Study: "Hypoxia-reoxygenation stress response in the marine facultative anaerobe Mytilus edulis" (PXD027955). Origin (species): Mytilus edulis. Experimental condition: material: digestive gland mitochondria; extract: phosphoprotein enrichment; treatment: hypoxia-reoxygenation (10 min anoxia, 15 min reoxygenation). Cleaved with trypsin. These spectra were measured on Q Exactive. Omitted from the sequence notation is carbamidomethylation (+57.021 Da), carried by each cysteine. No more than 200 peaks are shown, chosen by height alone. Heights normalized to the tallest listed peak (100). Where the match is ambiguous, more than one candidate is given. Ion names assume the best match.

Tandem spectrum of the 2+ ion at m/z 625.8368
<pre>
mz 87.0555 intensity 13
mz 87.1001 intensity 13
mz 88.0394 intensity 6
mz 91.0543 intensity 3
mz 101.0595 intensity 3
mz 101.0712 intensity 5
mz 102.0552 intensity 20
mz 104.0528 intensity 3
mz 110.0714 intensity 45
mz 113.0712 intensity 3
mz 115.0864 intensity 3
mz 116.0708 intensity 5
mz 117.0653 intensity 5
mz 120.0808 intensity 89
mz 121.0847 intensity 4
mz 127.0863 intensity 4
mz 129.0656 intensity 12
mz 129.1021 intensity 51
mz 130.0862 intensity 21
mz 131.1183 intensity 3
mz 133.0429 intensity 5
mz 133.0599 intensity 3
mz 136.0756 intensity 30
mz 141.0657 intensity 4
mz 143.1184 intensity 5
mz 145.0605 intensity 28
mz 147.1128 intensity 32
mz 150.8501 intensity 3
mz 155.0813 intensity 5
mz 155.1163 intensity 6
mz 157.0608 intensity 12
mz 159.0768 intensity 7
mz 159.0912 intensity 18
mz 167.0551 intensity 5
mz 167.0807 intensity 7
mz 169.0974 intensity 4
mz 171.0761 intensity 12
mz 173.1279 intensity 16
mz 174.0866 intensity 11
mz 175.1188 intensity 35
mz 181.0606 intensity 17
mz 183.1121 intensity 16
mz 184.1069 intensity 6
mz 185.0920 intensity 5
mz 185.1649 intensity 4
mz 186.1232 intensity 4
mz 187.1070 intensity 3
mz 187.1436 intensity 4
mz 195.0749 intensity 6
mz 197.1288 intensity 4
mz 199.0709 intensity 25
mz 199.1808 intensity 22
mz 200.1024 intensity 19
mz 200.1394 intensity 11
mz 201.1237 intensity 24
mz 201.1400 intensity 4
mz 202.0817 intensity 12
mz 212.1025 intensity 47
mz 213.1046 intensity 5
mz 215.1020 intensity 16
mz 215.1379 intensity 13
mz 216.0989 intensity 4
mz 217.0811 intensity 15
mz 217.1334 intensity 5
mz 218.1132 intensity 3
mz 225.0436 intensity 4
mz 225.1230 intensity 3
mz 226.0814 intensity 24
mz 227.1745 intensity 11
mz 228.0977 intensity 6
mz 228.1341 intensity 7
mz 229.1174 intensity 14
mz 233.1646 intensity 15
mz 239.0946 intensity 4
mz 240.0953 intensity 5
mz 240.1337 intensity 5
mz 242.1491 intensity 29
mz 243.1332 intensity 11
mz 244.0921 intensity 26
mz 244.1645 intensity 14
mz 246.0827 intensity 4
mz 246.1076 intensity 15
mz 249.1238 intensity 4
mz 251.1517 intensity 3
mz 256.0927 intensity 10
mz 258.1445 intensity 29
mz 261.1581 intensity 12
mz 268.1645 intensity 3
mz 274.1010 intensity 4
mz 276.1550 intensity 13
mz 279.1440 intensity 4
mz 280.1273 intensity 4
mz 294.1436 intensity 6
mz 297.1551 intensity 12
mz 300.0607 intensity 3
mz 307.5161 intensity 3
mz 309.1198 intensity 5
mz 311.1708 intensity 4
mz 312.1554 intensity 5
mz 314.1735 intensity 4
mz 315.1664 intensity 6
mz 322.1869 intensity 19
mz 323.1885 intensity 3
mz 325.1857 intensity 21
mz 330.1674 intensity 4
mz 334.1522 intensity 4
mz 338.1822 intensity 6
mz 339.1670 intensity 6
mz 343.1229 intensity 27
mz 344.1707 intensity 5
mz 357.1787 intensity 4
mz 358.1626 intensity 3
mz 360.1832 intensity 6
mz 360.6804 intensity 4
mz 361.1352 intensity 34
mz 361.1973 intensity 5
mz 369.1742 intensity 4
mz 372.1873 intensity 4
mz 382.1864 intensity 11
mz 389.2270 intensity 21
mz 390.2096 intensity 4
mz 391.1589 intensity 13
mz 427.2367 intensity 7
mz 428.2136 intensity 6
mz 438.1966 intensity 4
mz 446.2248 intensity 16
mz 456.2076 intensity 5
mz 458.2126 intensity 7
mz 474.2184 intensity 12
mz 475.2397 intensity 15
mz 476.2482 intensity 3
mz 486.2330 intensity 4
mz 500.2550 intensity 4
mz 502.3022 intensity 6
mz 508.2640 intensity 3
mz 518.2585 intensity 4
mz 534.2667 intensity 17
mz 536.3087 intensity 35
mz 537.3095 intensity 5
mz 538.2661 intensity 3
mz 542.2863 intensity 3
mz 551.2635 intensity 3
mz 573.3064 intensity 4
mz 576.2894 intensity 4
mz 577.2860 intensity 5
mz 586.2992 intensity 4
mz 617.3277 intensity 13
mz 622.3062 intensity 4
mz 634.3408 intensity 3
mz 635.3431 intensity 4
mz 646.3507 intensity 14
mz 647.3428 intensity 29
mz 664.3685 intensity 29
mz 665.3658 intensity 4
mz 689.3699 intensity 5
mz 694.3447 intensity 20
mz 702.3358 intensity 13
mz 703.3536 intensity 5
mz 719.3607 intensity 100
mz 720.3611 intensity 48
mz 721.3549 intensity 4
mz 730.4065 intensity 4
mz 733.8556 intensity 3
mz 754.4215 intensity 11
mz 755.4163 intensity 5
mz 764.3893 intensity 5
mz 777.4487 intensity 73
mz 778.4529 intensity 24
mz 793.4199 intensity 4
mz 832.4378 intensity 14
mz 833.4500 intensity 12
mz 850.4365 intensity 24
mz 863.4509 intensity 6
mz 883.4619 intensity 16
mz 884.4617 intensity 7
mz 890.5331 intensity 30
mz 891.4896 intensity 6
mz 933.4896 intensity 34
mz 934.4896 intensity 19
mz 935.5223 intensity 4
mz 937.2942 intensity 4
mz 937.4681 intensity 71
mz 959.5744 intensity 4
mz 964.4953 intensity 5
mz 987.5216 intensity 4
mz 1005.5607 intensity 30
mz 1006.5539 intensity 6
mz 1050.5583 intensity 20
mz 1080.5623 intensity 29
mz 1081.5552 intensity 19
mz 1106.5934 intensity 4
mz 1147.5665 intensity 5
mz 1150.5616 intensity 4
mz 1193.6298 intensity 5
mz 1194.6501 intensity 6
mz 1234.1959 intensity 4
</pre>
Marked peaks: 88.0394 is immonium D | 101.0712 is immonium Q | 102.0552 is immonium E | 117.0653 is a2 | 120.0808 is immonium F | 121.0847 is immonium F+i | 129.1021 is y1-H2O | 130.0862 is y1-NH3 | 145.0605 is b2 | 147.1128 is y1 | 218.1132 is a3 | 228.0977 is b3-H2O | 246.1076 is b3 | 256.0927 is internal GTD-H2O | 258.1445 is y2-H2O | 274.1010 is internal GTD | 276.1550 is y2 | 312.1554 is internal TDI-H2O | 330.1674 is internal TDI | 343.1229 is b4-H2O | 361.1352 is b4 | 389.2270 is y6^2 | 446.2248 is a5 | 456.2076 is b5-H2O | 474.2184 is b5 | 502.3022 is internal IIQF | 518.2585 is internal QFLE | 536.3087 is y4 | 537.3095 is y4+i | 646.3507 is y5-H2O | 647.3428 is y5-NH3 | 664.3685 is y5 | 665.3658 is y5+i | 777.4487 is y6 | 778.4529 is y6+i | 890.5331 is y7 | 1005.5607 is y8
Candidate peptides: {"SGTDIIQFLEK": "almost certain"}
Modified residues: none | Elemental formula: C56H91N13O19 | Precursor error: +2.9 ppm | Matched intensity: 31% | Bond coverage: 8 of 10 | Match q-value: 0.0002 | Species: Mytilus edulis | Precursor neutral mass: 1249.659 Da | Residues the ladder does not order: S1-G2, F8-L9